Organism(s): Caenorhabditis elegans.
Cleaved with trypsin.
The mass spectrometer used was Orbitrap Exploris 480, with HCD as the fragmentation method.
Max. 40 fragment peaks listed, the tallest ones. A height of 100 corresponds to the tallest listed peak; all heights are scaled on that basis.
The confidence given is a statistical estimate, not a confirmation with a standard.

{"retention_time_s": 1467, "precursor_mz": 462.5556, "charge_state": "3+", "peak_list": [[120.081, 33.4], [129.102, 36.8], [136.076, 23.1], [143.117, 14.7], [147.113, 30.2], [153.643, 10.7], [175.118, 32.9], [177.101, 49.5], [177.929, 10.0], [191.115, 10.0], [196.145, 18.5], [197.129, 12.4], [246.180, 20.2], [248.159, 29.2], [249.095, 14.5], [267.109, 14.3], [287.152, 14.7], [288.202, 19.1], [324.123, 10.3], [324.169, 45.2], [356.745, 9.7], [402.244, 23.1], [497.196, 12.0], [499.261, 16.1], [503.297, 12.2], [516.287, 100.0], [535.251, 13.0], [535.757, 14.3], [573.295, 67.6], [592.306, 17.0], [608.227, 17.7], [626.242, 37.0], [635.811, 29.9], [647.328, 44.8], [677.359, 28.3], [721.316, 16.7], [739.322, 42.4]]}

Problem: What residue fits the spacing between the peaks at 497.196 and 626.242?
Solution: The interval measures 129.046 and matches glutamate (E), residue mass 129.043.

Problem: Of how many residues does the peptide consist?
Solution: 11 residues.

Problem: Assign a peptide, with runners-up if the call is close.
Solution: EHTEELMNNIR
ID confidence: 99%
Also possible: none

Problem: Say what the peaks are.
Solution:
* 175.118 = y1
* 249.095 = b2-H2O
* 267.109 = b2
* 288.202 = y2
* 324.169 = y5 2+
* 402.244 = y3
* 497.196 = b4
* 499.261 = y4-NH3
* 516.287 = y4
* 608.227 = b5-H2O
* 626.242 = b5
* 647.328 = y5
* 721.316 = b6-H2O
* 739.322 = b6

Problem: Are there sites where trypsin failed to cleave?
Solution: No missed cleavages.

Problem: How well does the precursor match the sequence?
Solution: Theory gives m/z 462.5541; the error is then +3.2 ppm.

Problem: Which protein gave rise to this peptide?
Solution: COP9 signalosome complex subunit 2 (csn-2, O01422), residues 345 to 355.

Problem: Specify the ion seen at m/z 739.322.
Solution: m/z 739.322 is labelled b6, which refers to the first 6 residues (EHTEEL), charge 1+.